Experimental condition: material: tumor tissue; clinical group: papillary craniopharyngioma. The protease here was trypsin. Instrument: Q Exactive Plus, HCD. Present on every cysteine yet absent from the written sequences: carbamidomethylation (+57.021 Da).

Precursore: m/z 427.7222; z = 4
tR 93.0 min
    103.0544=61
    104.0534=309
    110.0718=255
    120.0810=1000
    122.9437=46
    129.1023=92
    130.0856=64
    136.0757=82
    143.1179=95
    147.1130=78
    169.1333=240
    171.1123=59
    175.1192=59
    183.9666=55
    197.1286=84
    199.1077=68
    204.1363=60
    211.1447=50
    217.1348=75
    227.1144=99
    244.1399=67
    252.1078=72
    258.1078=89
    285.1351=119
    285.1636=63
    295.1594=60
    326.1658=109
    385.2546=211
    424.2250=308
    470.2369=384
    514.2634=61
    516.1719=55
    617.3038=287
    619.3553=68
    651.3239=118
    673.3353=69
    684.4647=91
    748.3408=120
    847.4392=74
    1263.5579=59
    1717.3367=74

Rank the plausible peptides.
- SRPEFMLPVHFYGK (99%)

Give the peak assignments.
y1 (147.1130) | y2 (204.1363) | y4 (514.2634) | y5 (651.3239) | y5^2 (326.1658) | y7 (847.4392) | y7^2 (424.2250) | b2 (244.1399) | b4 (470.2369) | b5 (617.3038) | b6 (748.3408) | y1-H2O (129.1023) | y1-NH3 (130.0856) | b2-NH3 (227.1144) | int. PV-CO (169.1333) | int. PV (197.1286) | int. LP (211.1447) | int. HF (285.1351) | immonium M (104.0534) | immonium H (110.0718) | immonium F (120.0810) | immonium Y (136.0757)

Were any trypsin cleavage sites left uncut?
Zero missed sites.

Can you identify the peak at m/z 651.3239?
m/z: 651.3239 | Ion: y5 | Description: the last 5 residues (HFYGK), charge 1+